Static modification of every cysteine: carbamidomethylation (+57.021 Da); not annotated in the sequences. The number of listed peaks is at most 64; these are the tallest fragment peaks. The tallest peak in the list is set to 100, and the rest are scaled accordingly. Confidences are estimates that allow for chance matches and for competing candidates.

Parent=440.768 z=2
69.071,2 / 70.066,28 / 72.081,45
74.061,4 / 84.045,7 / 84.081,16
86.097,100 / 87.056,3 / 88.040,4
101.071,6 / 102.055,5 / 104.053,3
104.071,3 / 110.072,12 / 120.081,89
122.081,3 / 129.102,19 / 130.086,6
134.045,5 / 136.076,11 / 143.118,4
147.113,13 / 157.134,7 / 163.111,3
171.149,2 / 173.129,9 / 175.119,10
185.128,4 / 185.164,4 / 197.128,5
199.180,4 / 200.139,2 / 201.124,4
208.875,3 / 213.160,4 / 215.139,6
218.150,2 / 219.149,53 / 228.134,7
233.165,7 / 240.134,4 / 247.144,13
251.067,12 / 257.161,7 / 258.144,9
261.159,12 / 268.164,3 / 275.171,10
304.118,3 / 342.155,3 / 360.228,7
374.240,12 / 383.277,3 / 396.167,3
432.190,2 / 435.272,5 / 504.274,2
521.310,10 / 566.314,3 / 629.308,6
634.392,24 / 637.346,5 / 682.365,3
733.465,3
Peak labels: 86.097 [imm. L/I], 120.081 [imm. F], 219.149 [a2], 72.081 [imm. V], 634.392 [y5], 129.102 [y1-H2O], 84.081 [imm. K-NH3], 247.144 [b2], 147.113 [y1], 374.240 [y3], 261.159 [y4²⁺], 275.171 [y2], 521.310 [y4], 258.144 [y2-NH3], 228.134 [int(VQ)], 84.045 [imm. Q-NH3], 360.228 [b3], 257.161 [y2-H2O], 130.086 [y1-NH3], 101.071 [imm. Q], 185.164 [int(VL-CO)], 213.160 [int(VL)], 733.465 [y6], 200.139 [int(VQ-CO)]
Proposed sequence: FVLFVQK
Probability correct: 99%
Competing matches: none in contention
Matched intensity: 69%
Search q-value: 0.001
Order taken from the database: none

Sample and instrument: Species of origin: Pocillopora acuta. Recorded for this sample: material: whole larvae (pool of 10); time: stage 4 settler. The proteins underwent trypsin digestion. MS2 spectra: HCD, acquired on Q Exactive HF.